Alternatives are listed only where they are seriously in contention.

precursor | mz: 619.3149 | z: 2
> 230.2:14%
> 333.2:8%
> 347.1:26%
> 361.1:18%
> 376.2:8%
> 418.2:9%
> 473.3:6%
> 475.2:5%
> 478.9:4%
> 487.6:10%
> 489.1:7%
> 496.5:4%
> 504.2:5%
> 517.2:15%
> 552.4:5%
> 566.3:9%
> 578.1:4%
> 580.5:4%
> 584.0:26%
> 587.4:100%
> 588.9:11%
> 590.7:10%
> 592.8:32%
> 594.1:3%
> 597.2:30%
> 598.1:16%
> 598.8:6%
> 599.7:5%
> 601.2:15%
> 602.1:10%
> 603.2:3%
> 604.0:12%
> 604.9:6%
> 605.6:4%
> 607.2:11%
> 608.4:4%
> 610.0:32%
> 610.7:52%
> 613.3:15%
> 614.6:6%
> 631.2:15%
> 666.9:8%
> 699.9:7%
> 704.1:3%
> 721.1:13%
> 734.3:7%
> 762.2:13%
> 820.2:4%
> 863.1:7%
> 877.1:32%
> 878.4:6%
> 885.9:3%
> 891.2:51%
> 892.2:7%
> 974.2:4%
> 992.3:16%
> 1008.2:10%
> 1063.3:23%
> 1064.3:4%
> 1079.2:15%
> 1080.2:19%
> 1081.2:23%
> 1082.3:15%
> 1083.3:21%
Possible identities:
- [+229.1629]-MGVNMETAR 0.99
Theoretical neutral mass: 1236.6158 Da
Share of listed intensity explained: 37%
Bonds covered: 8 of 8
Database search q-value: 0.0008
Measured neutral mass: 1236.615 Da
Specificity: one end was not made by the enzyme
Order not shown by the fragments: none
Fragment assignments: a1 (333.2), y3 (347.1), b1 (361.1), b2 (418.2), a3 (489.1), b3 (517.2), y5 (607.2), precursor-H2O^2+ (610.0), b4-H2O (613.3), b4 (631.2), y6-NH3 (704.1), y6 (721.1), a5 (734.3), b5 (762.2), y7 (820.2), y8 (877.1), b6 (891.2), b6 isotope (892.2), b7-H2O (974.2), b7 (992.3), b8 (1063.3), b8 isotope (1064.3)

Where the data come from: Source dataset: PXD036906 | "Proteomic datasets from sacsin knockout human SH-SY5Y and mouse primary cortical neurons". The sample is from Mus musculus. Proteolysis: trypsin. For these spectra the fragmentation method was CID. Fragment tolerance: 0.5 m/z.